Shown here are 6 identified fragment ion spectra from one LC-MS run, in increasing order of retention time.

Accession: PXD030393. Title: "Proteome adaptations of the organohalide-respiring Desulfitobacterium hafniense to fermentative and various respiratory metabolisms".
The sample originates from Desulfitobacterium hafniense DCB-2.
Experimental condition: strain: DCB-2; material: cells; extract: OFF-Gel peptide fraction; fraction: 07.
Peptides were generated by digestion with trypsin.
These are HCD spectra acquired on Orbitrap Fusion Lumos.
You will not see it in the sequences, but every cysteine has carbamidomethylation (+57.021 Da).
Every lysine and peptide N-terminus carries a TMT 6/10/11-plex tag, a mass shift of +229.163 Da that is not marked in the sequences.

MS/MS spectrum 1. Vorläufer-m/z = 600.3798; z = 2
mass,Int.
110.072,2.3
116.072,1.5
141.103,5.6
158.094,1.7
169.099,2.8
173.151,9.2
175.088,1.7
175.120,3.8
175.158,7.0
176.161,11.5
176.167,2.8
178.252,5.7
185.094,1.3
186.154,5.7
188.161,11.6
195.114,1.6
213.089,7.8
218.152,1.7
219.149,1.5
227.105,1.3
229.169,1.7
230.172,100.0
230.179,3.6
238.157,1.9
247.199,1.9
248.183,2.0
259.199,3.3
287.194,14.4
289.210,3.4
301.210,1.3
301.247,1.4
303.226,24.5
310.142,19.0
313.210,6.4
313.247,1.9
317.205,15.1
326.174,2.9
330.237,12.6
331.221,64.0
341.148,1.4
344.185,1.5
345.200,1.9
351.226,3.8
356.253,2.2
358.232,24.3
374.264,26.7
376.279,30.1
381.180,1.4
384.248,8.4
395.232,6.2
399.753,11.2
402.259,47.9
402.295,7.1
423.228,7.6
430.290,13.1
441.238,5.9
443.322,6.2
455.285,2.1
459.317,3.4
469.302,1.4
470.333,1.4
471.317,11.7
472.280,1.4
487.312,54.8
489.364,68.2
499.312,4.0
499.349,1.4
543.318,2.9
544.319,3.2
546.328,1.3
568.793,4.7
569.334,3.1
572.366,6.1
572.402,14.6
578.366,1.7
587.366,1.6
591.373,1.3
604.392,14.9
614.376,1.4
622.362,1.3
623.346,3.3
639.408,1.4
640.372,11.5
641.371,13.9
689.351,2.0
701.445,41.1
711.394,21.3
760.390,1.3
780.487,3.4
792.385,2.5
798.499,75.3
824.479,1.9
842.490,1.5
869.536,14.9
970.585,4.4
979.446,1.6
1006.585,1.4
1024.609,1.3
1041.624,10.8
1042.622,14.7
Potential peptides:
1. TAPPDLK (99%)
Protein: ATPase AAA-2 domain protein (Dhaf_0389, B8G1T3); Residues: 416-422; Organism: Desulfitobacterium hafniense
Matched peaks:
mz,ion
230.172,intact tag
798.499,y5
489.364,y2
331.221,b1
402.259,b2
701.445,y4
376.279,y1
374.264,a2
303.226,a1
711.394,b5
310.142,internal PPD
869.536,y6
604.392,y3
471.317,a3
399.753,y5^2+
384.248,b2-H2O
213.089,internal PD
423.228,internal PPDL
141.103,internal AP-CO
499.312,b3
351.226,y4^2+
780.487,y5-H2O
326.174,internal PDL
169.099,internal AP
824.479,b6
195.114,internal PP
587.366,y3-NH3
381.180,internal APPD
185.094,internal PD-CO
591.373,prec-H2O^2+

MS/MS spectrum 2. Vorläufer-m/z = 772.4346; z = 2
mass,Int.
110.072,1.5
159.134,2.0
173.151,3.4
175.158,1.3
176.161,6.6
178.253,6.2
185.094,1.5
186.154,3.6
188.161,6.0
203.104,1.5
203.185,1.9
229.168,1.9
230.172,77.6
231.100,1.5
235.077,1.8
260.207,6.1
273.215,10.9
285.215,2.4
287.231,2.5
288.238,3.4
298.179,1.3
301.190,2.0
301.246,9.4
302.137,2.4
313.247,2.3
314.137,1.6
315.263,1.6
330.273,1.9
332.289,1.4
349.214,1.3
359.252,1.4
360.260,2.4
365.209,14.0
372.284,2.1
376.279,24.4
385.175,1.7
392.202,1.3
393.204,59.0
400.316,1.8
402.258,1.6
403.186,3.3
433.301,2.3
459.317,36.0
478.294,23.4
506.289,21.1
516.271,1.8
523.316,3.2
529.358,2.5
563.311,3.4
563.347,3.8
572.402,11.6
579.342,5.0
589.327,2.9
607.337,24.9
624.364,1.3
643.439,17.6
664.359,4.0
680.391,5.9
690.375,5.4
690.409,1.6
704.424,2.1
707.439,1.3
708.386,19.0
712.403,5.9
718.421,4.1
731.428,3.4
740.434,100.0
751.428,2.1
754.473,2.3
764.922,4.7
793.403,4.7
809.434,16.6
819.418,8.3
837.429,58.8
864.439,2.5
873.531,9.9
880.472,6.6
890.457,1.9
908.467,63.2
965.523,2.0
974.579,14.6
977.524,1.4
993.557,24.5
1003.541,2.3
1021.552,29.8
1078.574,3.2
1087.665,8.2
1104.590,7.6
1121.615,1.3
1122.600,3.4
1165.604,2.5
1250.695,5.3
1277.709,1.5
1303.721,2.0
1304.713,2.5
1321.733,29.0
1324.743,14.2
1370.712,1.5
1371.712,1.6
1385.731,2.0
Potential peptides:
1. M[Dioxidation]ITTEAIM[Oxidation]K (90%)
Protein: Carbon monoxide dehydrogenase (Dhaf_2798, B8FXA3); Residues: 370-378; Organism: Desulfitobacterium hafniense
Matched peaks:
mz,ion
740.434,prec-CH4SO^2+
230.172,intact tag
908.467,b6
393.204,b1
837.429,b5
459.317,y2-CH4SO
1021.552,b7
607.337,b3
993.557,a7
376.279,y1
478.294,a2
506.289,b2
708.386,b4
643.439,y4-CH4SO
809.434,a5
974.579,y7-CH4SO
365.209,a1
572.402,y3-CH4SO
873.531,y6-CH4SO
819.418,b5-H2O
1087.665,y8-CH4SO
1104.590,b8-CH4SO
880.472,a6
680.391,a4
690.375,b4-H2O
579.342,a3
403.186,internal TTEA
523.316,y2
589.327,b3-H2O
302.137,internal TEA
1003.541,b7-H2O
890.457,b6-H2O
690.409,y4-NH3
359.252,y1-NH3
707.439,y4

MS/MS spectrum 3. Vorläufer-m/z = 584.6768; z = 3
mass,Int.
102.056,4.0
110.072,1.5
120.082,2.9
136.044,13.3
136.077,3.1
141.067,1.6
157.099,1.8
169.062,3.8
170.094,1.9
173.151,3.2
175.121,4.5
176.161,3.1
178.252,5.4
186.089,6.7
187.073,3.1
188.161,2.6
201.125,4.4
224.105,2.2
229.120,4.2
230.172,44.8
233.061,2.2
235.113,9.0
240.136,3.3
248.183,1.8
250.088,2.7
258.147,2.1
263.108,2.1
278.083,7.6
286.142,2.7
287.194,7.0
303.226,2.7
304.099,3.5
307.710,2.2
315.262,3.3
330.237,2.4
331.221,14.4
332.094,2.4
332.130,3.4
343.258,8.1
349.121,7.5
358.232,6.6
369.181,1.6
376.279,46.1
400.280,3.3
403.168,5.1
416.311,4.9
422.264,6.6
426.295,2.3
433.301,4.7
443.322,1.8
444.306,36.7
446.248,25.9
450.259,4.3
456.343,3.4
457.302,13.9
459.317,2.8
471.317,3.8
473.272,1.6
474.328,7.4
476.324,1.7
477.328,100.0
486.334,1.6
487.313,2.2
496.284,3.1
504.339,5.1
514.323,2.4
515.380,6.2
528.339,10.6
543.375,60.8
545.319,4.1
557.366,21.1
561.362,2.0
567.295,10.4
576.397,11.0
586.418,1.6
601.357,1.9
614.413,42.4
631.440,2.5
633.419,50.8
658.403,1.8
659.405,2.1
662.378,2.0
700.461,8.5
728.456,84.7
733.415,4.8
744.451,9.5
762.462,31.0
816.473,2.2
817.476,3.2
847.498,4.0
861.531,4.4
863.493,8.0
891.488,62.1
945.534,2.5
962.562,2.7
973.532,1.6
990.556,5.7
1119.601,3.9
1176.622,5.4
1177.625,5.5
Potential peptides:
1. TLVANM[Dioxidation]VEGVTK (90%)
Protein: Large ribosomal subunit protein uL6 (rplF, B8G1Y1); Residues: 70-81; Organism: Desulfitobacterium hafniense
Matched peaks:
mz,ion
477.328,y2
728.456,b5
891.488,b6
543.375,b3
633.419,y4
376.279,y1
230.172,intact tag
614.413,b4
444.306,b2
762.462,y5
331.221,b1
576.397,y3
744.451,y5-H2O
235.113,internal M[Dioxidation]V-CO
700.461,a5
863.493,a6
278.083,internal NM[Dioxidation]
349.121,internal ANM[Dioxidation]
186.089,internal AN
422.264,y6-H2O^2+
515.380,a3
990.556,b7
1177.625,b9 iso1
1176.622,b9
416.311,a2
201.125,internal VT
861.531,y6
229.120,internal VE
102.056,imm(E)
1119.601,b8
169.062,internal EG-H2O
240.136,internal GVT-H2O
187.073,internal EG
459.317,y2-H2O
250.088,internal NM[Dioxidation]-CO
962.562,a7
303.226,a1
286.142,internal VEG
426.295,b2-H2O
258.147,internal GVT
263.108,internal M[Dioxidation]V
157.099,internal GV
586.418,a4
973.532,b7-NH3

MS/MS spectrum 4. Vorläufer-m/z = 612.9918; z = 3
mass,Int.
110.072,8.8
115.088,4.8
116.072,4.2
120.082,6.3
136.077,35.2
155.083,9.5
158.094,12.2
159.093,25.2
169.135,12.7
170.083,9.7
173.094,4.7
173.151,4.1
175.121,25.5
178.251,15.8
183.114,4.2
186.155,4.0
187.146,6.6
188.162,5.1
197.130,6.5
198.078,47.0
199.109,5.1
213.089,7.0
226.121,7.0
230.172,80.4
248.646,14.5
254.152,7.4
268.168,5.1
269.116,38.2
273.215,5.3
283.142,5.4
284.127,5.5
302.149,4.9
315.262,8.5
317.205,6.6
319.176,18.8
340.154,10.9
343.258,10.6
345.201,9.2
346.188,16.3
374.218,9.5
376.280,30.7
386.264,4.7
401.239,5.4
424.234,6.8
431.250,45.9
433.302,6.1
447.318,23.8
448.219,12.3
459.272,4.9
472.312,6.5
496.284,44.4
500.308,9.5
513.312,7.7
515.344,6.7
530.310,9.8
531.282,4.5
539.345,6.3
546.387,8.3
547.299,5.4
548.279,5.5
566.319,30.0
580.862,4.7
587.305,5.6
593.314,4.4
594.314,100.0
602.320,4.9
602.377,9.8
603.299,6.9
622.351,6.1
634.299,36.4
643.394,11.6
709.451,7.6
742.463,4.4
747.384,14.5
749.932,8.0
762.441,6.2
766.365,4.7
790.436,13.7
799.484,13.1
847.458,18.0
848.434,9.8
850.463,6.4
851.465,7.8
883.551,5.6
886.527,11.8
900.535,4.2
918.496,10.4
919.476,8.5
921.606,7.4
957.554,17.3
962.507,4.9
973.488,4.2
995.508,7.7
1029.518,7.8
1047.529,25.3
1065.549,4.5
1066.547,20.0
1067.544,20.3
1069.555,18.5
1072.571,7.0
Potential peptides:
1. SNYPVGAATLWESGR (99%)
Protein: Cytidine deaminase (Dhaf_4276, B8FUL1); Residues: 31-45; Organism: Desulfitobacterium hafniense
Matched peaks:
mz,ion
594.314,b3
230.172,intact tag
431.250,b2
634.299,y5
136.077,imm(Y)
566.319,a3
175.121,y1
1047.529,y10
159.093,imm(W)
319.176,y3
847.458,b6
747.384,y6
790.436,b5
448.219,y4
158.094,y1-NH3
918.496,b7
848.434,y7
919.476,y8
1029.518,y10-H2O
254.152,internal PVG
1072.571,b9-H2O
317.205,b1
762.441,a5
302.149,y3-NH3
973.488,y9-NH3

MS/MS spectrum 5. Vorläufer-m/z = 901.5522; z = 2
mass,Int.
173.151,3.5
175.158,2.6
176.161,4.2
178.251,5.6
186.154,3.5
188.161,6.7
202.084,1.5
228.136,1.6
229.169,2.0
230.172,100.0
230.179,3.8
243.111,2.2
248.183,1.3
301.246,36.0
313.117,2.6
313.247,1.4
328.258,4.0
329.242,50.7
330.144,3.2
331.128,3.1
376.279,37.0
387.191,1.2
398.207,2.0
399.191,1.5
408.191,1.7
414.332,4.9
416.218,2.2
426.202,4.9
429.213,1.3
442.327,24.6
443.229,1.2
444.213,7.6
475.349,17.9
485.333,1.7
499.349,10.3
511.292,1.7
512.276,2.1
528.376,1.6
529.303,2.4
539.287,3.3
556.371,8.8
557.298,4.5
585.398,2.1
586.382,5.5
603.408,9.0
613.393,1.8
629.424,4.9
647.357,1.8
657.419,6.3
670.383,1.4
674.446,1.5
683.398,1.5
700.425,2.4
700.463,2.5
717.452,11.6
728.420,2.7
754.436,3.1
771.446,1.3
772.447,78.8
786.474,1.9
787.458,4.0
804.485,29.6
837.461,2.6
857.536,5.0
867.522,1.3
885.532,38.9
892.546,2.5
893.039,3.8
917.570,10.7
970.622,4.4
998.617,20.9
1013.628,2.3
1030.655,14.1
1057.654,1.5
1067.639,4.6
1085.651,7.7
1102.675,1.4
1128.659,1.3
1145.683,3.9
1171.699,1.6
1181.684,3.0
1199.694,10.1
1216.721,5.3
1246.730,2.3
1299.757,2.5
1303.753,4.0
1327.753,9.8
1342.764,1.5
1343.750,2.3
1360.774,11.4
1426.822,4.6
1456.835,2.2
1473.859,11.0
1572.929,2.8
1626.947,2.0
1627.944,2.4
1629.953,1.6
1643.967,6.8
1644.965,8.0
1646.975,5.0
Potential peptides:
1. VLGGTDLISNQVK (99%)
Protein: Ig domain protein group 2 domain protein (Dhaf_4476, B8FWI0); Residues: 453-465; Organism: Desulfitobacterium hafniense
Matched peaks:
mz,ion
230.172,intact tag
772.447,b6
329.242,b1
885.532,b7
376.279,y1
301.246,a1
804.485,y5
442.327,b2
998.617,b8
475.349,y2
1030.655,y7
717.452,y4
1360.774,y11
1473.859,y12
917.570,y6
499.349,b3
1199.694,b10
1327.753,b11
603.408,y3
556.371,b4
1085.651,b9
657.419,b5
586.382,y3-NH3
857.536,a7
414.332,a2
629.424,a5
1067.639,b9-H2O
1426.822,b12
970.622,a8
1303.753,y10
787.458,y5-NH3
1145.683,y8
893.039,prec-NH3^2+
330.144,internal SNQ
331.128,internal GGTD
754.436,b6-H2O
1181.684,b10-H2O
892.546,prec-H2O^2+
1299.757,a11
700.425,y4-NH3
1343.750,y11-NH3
1013.628,y7-NH3
1246.730,y9
1456.835,y12-NH3
243.111,internal NQ
585.398,y3-H2O
786.474,y5-H2O
228.136,internal QV
1171.699,a10
528.376,a4
202.084,internal SN
1342.764,y11-H2O
1057.654,a9
1128.659,y8-NH3
429.213,internal SNQV
867.522,b7-H2O
387.191,internal GTDL
443.229,internal ISNQ

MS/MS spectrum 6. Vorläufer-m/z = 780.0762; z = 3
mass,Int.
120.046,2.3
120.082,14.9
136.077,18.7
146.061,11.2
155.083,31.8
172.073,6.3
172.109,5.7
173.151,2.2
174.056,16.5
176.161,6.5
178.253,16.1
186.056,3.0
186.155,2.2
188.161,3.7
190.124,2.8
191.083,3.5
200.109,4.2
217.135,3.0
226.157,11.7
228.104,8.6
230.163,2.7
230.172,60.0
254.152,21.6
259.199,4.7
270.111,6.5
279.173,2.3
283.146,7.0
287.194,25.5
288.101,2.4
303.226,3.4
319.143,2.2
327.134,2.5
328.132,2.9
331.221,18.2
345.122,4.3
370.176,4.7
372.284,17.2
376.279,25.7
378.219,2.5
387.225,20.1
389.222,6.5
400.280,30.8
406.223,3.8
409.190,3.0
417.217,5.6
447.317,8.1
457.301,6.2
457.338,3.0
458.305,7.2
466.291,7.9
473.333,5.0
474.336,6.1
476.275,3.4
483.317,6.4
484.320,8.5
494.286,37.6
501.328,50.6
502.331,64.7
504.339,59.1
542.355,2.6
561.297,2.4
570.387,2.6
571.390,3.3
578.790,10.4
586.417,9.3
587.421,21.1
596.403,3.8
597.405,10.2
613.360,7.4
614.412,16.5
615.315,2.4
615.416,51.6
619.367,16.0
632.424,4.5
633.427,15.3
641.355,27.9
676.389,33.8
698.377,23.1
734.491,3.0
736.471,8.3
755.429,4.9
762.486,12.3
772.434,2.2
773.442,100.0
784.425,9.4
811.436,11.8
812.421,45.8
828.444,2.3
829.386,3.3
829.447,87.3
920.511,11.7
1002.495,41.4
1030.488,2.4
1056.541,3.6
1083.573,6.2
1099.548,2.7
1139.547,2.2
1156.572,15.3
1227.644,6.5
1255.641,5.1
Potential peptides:
1. TYFGNW[Trp->Kynurenin]PGVYFPGDGAK (90%)
Protein: Acetyl-coenzyme A synthetase (acsA, B8FTY5); Residues: 485-501; Organism: Desulfitobacterium hafniense
Matched peaks:
mz,ion
773.442,y6
230.172,intact tag
504.339,y3
812.421,b5
1002.495,b6
494.286,b2
676.389,y5
155.083,internal PG
641.355,b3
376.279,y1
698.377,b4
254.152,internal PGV
387.225,y6^2+
136.077,imm(Y)
331.221,b1
619.367,y4
1156.572,b8
120.082,imm(F)
920.511,y7
784.425,a5
447.317,y2
466.291,a2
613.360,a3
1227.644,a9
270.111,internal PGD
172.073,internal GN
1083.573,y8
417.217,internal PGVY
1255.641,b9
755.429,y6-H2O
303.226,a1
476.275,b2-H2O
1099.548,b7
327.134,internal PGDG
378.219,y6-H2O^2+
1139.547,b8-NH3
319.143,internal FGN